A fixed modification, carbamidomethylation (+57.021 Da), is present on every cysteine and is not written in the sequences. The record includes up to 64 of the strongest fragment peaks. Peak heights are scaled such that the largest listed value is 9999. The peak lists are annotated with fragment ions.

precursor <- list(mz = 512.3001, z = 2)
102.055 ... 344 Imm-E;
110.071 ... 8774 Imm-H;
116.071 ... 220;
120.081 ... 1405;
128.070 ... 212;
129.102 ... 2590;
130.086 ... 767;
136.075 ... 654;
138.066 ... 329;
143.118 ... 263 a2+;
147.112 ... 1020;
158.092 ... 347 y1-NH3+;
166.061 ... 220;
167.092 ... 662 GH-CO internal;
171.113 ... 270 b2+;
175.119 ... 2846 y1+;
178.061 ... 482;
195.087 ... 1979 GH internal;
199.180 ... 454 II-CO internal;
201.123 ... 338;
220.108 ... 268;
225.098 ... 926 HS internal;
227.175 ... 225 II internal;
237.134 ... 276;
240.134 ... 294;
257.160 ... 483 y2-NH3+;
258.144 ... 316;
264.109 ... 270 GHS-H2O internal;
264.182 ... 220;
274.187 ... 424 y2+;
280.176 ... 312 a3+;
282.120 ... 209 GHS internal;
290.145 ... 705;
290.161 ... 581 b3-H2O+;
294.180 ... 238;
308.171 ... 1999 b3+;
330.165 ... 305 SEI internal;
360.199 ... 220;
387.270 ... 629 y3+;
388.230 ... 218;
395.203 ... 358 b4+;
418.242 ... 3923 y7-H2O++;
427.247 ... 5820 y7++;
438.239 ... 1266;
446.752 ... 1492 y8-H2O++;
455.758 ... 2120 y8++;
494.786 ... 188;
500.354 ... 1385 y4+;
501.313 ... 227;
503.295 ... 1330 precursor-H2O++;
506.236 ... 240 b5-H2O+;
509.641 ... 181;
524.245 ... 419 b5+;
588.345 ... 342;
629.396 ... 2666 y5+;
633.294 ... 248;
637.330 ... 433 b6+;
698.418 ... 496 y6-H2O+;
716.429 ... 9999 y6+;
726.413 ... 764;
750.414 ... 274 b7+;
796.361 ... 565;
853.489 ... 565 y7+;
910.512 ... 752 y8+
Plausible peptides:
1. LGHSEIIVR 99%
Modifications: none
Molecular formula: C45H78N14O13
Calculated monoisotopic mass: 1022.5873 Da
Error: -1.6 ppm
Share of listed intensity explained: 79%
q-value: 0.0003
From protein: FHA domain-containing protein FhaA (fhaA, P71590)
Position in protein: 517-525
Organism: Mycobacterium tuberculosis
Neutral mass: 1022.586 Da
Order not fixed by the main ion series: none

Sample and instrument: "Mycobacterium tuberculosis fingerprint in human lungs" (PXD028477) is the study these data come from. Species in the dataset: Homo sapiens and Mycobacterium tuberculosis H37Rv. Conditions of this sample: material: exhaled breath condensate; extract: total protein, trypsin digest. Proteins were proteolysed with trypsin. Instrument = Q Exactive HF-X.